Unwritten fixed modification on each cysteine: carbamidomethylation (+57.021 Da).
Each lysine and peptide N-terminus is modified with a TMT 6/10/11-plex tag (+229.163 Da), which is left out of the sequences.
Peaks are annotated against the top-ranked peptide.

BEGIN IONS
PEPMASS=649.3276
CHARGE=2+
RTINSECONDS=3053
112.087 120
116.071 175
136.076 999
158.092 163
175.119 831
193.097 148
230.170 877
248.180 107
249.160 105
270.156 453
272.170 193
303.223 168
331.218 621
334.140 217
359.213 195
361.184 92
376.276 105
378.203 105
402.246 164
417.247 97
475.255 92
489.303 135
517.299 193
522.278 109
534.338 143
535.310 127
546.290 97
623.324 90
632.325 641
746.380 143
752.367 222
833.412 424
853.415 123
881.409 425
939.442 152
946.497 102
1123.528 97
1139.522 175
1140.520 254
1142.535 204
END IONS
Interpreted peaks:
| m/z | ion |
|---|---|
| 112.087 | immonium R-NH3 |
| 136.076 | immonium Y |
| 158.092 | y1-NH3 |
| 175.119 | y1 |
| 230.170 | whole tag |
| 331.218 | a1 |
| 359.213 | b1 |
| 417.247 | y3 |
| 522.278 | b2 |
| 546.290 | y4 |
| 623.324 | b3 |
| 752.367 | b4 |
| 853.415 | a5 |
| 881.409 | b5 |
| 939.442 | y7 |
| 1123.528 | b7 |
Peptide: EYTEEIER
How sure: confident
Alternative assignments: none close
Mods: only the fixed ones; Formula: C53[13C]4H89N12[15N]O21; Calculated monoisotopic mass: 1296.6401 Da; Share of listed intensity explained: 53%; From protein: Kinesin-like protein KIF11 (KIF11, P52732); Residues: 377-384; Taxon: Homo sapiens; Precursor neutral mass: 1296.641 Da; Order not shown by the fragments: I6-E7

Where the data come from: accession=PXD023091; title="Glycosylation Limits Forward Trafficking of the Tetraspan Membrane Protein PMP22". The sample derives from Homo sapiens. Digestion: trypsin. Acquired with HCD fragmentation.